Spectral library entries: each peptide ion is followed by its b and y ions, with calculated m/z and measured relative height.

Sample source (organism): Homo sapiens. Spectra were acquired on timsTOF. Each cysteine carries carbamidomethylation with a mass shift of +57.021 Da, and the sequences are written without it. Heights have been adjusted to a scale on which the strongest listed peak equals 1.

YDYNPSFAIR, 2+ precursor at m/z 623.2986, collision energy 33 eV
  279.098 : 0.45 [b2]
  359.240 : 0.36 [y3]
  442.161 : 0.05 [b3]
  506.309 : 0.23 [y4]
  556.204 : 0.37 [b4]
  593.341 : 0.42 [y5]
  653.257 : 0.27 [b5]
  690.393 : 1.00 [y6]
  804.436 : 0.32 [y7]
  967.500 : 0.26 [y8]
  1082.526 : 0.36 [y9]

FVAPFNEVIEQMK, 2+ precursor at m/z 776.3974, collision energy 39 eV
  247.144 : 0.58 [b2]
  318.181 : 0.57 [b3]
  406.212 : 1.00 [y3]
  535.254 : 0.50 [y4]
  648.339 : 0.60 [y5]
  676.345 : 0.49 [b6]
  747.407 : 0.83 [y6]
  805.388 : 0.94 [b7]
  876.450 : 0.58 [y7]
  990.492 : 0.42 [y8]
  1137.561 : 0.43 [y9]
  1146.583 : 0.50 [b10]
  1234.614 : 0.46 [y10]
  1305.651 : 0.49 [y11]

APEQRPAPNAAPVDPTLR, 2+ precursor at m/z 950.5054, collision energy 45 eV
  486.303 : 1.00 [y4]
  750.389 : 0.28 [b7]
  1103.559 : 0.29 [b11]
  1150.621 : 0.34 [y11]
  1414.707 : 0.64 [b14]

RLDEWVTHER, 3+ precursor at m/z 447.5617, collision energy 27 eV
  304.162 : 0.37 [y2]
  385.219 : 0.29 [b3]
  414.212 : 0.33 [y6++]
  441.220 : 0.35 [y3]
  514.262 : 1.00 [b4]
  542.268 : 0.65 [y4]
  592.788 : 0.05 [y9++]
  641.337 : 0.37 [y5]
  700.341 : 0.95 [b5]
  799.410 : 0.28 [b6]
  827.416 : 0.05 [y6]
  900.457 : 0.38 [b7]

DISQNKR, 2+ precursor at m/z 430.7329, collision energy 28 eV
  229.118 : 0.22 [b2]
  316.150 : 0.21 [b3]
  417.257 : 0.32 [y3]
  545.315 : 0.21 [y4]
  632.347 : 1.00 [y5]
  686.347 : 0.12 [b6]
  745.432 : 0.26 [y6]

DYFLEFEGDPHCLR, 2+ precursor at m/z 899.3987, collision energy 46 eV
  279.098 : 0.78 [b2]
  426.166 : 1.00 [b3]
  448.234 : 0.29 [y3]
  539.250 : 0.58 [b4]
  585.293 : 0.31 [y4]
  668.293 : 0.81 [b5]
  682.345 : 0.84 [y5]
  797.372 : 0.34 [y6]
  815.361 : 0.40 [b6]
  854.394 : 0.58 [y7]
  944.404 : 0.50 [b7]
  983.436 : 0.52 [y8]
  1130.505 : 0.60 [y9]
  1259.547 : 0.13 [y10]
  1519.700 : 0.31 [y12]

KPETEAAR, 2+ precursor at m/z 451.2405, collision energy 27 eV
  226.155 : 0.35 [b2]
  355.198 : 0.41 [b3]
  446.236 : 0.52 [y4]
  456.245 : 0.29 [b4]
  547.283 : 0.32 [y5]
  585.288 : 0.39 [b5]
  676.326 : 0.63 [y6]
  727.362 : 0.32 [b7]
  773.379 : 1.00 [y7]

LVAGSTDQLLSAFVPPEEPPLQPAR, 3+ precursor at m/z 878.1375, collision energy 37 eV
  341.218 : 0.09 [b4]
  471.267 : 0.08 [y4]
  529.298 : 0.17 [b6]
  567.301 : 0.13 [y10++]
  615.828 : 1.00 [y11++]
  644.325 : 0.05 [b7]
  665.362 : 0.10 [y12++]
  681.404 : 0.14 [y6]
  772.384 : 0.16 [b8]
  778.457 : 0.21 [y7]
  885.468 : 0.27 [b9]
  907.500 : 0.20 [y8]
  1085.584 : 0.06 [b11]
  1103.081 : 0.14 [y20++]
  1133.595 : 0.11 [y10]
  1156.621 : 0.12 [b12]
  1230.648 : 0.12 [y11]
  1303.689 : 0.11 [b13]
  1402.758 : 0.02 [b14]